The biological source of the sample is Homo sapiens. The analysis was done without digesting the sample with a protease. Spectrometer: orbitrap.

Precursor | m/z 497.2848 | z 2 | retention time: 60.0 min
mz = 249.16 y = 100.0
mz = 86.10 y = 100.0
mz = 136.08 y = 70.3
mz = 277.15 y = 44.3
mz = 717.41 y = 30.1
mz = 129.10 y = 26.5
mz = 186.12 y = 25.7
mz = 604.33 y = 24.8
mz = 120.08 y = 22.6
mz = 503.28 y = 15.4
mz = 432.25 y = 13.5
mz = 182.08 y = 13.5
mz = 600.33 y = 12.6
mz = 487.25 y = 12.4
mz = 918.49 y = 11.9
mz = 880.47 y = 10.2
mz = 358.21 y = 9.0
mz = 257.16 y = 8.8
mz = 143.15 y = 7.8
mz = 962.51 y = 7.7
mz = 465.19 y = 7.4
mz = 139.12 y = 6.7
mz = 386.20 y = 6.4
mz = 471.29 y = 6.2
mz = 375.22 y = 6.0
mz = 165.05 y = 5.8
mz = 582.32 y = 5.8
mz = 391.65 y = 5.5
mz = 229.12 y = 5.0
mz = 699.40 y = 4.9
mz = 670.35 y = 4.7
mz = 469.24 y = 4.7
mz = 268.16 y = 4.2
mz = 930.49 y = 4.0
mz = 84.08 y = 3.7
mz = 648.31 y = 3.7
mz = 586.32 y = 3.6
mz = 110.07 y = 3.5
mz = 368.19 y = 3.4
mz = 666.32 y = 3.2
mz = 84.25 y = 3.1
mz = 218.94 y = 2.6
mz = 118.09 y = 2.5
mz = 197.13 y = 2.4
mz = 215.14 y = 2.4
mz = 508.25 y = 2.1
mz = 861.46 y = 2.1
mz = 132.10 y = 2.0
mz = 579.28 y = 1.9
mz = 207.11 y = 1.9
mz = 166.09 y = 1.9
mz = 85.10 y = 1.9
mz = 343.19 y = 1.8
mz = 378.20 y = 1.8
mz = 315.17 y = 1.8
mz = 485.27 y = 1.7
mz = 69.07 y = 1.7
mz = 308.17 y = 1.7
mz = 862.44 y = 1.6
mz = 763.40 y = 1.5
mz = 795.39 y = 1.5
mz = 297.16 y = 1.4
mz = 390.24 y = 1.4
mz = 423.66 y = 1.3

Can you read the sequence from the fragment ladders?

The precursor ion (m/z 497.2848, charge 2+) has a neutral mass of 992.555 Da.

y series, read from the C-terminus, starting from water plus a proton (19.018):
y1 118.09: +99.07 = V
y3 375.22: +257.13 = a mass that would fit A + W, or E + K, or R + T
y4 432.25: +57.03 = G
y5 503.28: +71.03 = A
y6 604.33: +101.05 = T
y7 717.41: +113.08 = L/I
y8 880.47: +163.06 = Y
From the last y ion to the intact peptide (MH+): 113.09 = L/I

The b series goes from the N-terminus, and its starting value is a proton (1.007):
b2 277.15: +276.14 = a mass that would fit L/I + Y
b3 390.24: +113.09 = L/I

That gives LYLTAG<257.13>V; these steps do not settle the rest. Each L may be isoleucine.

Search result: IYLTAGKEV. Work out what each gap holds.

257.13 = KE (calculated 257.138)
Peptide mass: 992.554 Da (calculated).

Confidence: secure, 99%
Annotated peaks: y1 = 118.09 | y3 = 375.22 | y4 = 432.25 | y5 = 503.28 | y6 = 604.33 | y7 = 717.41 | y8 = 880.47 | b2 = 277.15 | b3 = 390.24 | y2-18 = 229.12 | y5-18 = 485.27 | y6-18 = 586.32 | y7-18 = 699.40 | a2 = 249.16 | int. GK = 186.12 | int. LT-18 = 197.13 | int. LT = 215.14 | int. AGK = 257.16 | int. GKE-18 = 297.16 | int. GKE = 315.17 | int. LTAG = 343.19 | int. TAGK = 358.21 | int. YLT = 378.20 | int. AGKE = 386.20 | imm. K-17 = 84.08 | imm. L/I = 86.10 | imm. Y = 136.08